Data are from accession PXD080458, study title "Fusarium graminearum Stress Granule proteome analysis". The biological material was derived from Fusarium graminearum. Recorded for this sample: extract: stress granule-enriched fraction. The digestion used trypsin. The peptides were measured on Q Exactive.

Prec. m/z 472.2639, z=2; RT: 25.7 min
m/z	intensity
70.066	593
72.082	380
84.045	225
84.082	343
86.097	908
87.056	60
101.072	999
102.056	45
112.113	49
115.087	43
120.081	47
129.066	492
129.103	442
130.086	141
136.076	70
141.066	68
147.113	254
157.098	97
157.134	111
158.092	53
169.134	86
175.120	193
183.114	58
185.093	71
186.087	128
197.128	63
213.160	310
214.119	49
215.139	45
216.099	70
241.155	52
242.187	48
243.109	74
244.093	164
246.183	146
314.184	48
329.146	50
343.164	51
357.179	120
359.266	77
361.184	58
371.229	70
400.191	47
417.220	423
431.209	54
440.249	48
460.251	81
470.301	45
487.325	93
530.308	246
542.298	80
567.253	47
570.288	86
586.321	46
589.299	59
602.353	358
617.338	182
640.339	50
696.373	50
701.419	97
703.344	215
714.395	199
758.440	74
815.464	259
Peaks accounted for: 147.113 -> y1 +K, 246.183 -> y2 +V, 359.266 -> y3 +I, 487.325 -> y4 +Q, 602.353 -> y5 +D, 701.419 -> y6 +V, 758.440 -> y7 +G, 815.464 -> y8 +G, 129.066 -> b2 +GA, 186.087 -> b3 +G, 243.109 -> b4 +G, 129.103 -> y1-H2O, 130.086 -> y1-NH3, 470.301 -> y4-NH3, 567.253 -> b7-H2O, 101.072 -> a2, 158.092 -> a3, 157.098 -> internal-GV, 213.160 -> internal-IV, 214.119 -> internal-GGV, 216.099 -> internal-DQ-CO, 244.093 -> internal-DQ, 329.146 -> internal-GGVD, 343.164 -> internal-VDQ, 357.179 -> internal-DQI, 72.082 -> imm V, 84.045 -> imm Q-NH3, 84.082 -> imm K-NH3, 86.097 -> imm L/I
Peptide: GAGGVDQIVK, 0.99
Mods: none
Chemical formula: C40H70N12O14
Mass error: -0.2 ppm
Share of listed intensity explained: 64%
Cleavages seen: 8 of 9
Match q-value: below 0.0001
Protein: Large ribosomal subunit protein uL11m (FUG_LOCUS356189, A0A2H3G5W1)
Residues: 6-15
Species: Gibberella zeae
Order not fixed by the main ion series: G1-A2
Likely also present: LKELSQPSIGQGR [z=3] - 175.120 -> y1, 242.187 -> b2, 371.229 -> b3, 417.220 -> y4, 530.308 -> y5, 617.338 -> y6, 714.395 -> y7